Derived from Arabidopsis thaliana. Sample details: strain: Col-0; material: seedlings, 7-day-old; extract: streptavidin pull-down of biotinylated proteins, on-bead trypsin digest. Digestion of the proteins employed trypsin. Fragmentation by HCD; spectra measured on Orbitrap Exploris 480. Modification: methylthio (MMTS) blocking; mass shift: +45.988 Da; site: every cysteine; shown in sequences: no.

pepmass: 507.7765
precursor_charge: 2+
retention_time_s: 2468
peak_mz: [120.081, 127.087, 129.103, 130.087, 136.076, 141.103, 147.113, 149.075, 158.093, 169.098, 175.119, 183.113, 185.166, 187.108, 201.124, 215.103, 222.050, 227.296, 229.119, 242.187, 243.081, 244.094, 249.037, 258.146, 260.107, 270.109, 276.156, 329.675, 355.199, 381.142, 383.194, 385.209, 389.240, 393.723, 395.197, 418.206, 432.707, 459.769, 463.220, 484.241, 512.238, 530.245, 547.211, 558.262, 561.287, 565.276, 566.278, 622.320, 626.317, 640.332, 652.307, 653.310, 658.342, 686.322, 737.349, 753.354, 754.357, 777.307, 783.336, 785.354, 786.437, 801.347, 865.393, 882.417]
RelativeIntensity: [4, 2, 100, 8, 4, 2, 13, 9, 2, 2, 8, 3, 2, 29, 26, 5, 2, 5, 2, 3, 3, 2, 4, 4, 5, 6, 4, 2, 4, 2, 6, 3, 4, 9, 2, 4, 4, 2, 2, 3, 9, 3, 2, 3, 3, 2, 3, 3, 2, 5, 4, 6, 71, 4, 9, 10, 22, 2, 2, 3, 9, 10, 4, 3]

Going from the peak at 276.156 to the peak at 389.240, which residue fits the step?
They sit 113.084 apart, and that matches leucine or isoleucine (L/I) (residue mass 113.084).

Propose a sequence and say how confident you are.
DLKPGDLEK (99%)

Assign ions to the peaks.
- 147.113: y_1
- 276.156: y_2
- 389.240: y_3
- 561.287: y_5
- 658.342: y_6
- 329.675: y_6²⁺
- 786.437: y_7
- 393.723: y_7²⁺
- 229.119: b_2
- 626.317: b_6
- 129.103: y_1-H2O
- 130.087: y_1-NH3
- 258.146: y_2-H2O
- 640.332: y_6-H2O
- 385.209: y_7-NH3²⁺
- 201.124: a_2
- 270.109: internal-PGD
- 383.194: internal-PGDL
- 512.238: internal-PGDLE

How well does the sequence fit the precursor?
The m/z calculates to 507.7769, so the error is -0.9 ppm.

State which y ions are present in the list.
y1, y2, y3, y5, y6 and y7.

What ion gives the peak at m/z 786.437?
The peak at m/z 786.437 belongs to y_7, i.e. the last 7 residues (KPGDLEK), charge 1+.